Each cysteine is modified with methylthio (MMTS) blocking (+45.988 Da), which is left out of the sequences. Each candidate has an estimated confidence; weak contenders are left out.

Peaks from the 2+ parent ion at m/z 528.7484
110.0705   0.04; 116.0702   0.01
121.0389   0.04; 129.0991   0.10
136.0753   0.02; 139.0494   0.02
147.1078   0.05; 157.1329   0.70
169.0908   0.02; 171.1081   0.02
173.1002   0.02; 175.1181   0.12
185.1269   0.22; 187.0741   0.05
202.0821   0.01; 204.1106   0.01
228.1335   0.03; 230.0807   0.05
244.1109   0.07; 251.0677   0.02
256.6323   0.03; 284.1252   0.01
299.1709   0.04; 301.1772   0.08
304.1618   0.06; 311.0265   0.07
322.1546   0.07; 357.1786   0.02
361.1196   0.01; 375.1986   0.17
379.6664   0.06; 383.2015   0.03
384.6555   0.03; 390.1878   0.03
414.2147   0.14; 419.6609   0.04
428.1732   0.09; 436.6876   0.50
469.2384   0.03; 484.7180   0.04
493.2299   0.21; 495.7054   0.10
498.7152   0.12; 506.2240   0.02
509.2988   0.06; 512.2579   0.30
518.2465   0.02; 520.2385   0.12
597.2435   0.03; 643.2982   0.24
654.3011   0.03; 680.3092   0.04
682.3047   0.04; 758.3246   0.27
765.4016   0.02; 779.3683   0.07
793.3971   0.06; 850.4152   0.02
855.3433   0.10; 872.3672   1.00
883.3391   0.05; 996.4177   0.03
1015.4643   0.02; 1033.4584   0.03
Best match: AINDMHAER - secure
Modified residues: none | Chemical formula: C42H69N15O15S | Mass error: +0.4 ppm | Intensity explained: 72% | Order taken from the database: none
Fragment ions: 110.0705 is imm(H) | 157.1329 is a2 | 175.1181 is y1 | 185.1269 is b2 | 228.1335 is int(IN) | 256.6323 is y4²⁺ | 299.1709 is b3 | 304.1618 is y2 | 322.1546 is y5²⁺ | 361.1196 is int(NDM) | 375.1986 is y3 | 379.6664 is y6²⁺ | 428.1732 is y7-NH3²⁺ | 436.6876 is y7²⁺ | 484.7180 is y8-NH3²⁺ | 493.2299 is y8²⁺ | 512.2579 is y4 | 520.2385 is p-NH3²⁺ | 643.2982 is y5 | 654.3011 is a6 | 682.3047 is b6 | 758.3246 is y6 | 855.3433 is y7-NH3 | 872.3672 is y7

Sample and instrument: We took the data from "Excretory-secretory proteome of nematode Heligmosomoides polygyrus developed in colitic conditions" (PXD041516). Sample from Heligmosomoides polygyrus bakeri. The sample: material: excretory-secretory products; time: L4 stage (6 days post infection). Protease for the digest: trypsin. Measurements were performed with LTQ Orbitrap Elite as the instrument.